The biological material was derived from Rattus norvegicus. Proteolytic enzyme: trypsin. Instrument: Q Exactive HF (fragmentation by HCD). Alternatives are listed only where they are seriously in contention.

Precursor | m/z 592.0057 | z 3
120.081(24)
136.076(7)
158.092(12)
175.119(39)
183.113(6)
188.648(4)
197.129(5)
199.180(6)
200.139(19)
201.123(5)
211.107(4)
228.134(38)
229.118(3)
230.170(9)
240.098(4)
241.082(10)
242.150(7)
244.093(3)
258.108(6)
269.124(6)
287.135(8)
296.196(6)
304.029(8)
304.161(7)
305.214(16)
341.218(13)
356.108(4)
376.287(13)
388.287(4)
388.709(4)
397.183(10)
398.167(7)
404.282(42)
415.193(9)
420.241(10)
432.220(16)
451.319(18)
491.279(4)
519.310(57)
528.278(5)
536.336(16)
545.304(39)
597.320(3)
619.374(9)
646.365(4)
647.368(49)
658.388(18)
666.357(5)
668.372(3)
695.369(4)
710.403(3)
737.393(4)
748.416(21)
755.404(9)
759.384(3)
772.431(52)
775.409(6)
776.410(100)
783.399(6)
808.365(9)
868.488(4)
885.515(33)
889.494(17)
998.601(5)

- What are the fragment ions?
  175.119: y_1 | 304.161: y_2 | 432.220: y_3 | 545.304: y_4 | 658.388: y_5 | 772.431: y_6 | 885.515: y_7 | 998.601: y_8 | 404.282: b_1 | 519.310: b_2 | 647.368: b_3 | 776.410: b_4 | 889.494: b_5 | 158.092: y_1-NH3 | 287.135: y_2-NH3 | 415.193: y_3-NH3 | 528.278: y_4-NH3 | 755.404: y_6-NH3 | 868.488: y_7-NH3 | 759.384: b_4-NH3 | 376.287: a_1 | 619.374: a_3 | 748.416: a_4 | 200.139: IN-CO internal | 228.134: IN internal | 240.098: QE-H2O internal | 242.150: IQ internal | 244.093: DQ internal | 258.108: QE internal | 341.218: IIN internal | 305.214: tag ion

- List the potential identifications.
  #1 [+304.2071]-VDQEIINIIQER [firm]

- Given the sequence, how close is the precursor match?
  Expected m/z 592.0058; deviation -0.2 ppm.

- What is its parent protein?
  NADH dehydrogenase [ubiquinone] 1 beta subcomplex subunit 10 (Ndufb10, A6HCX0), residues 98 to 109.

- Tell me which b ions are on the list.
  b1, b2, b3, b4 and b5.

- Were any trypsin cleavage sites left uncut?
  There are none.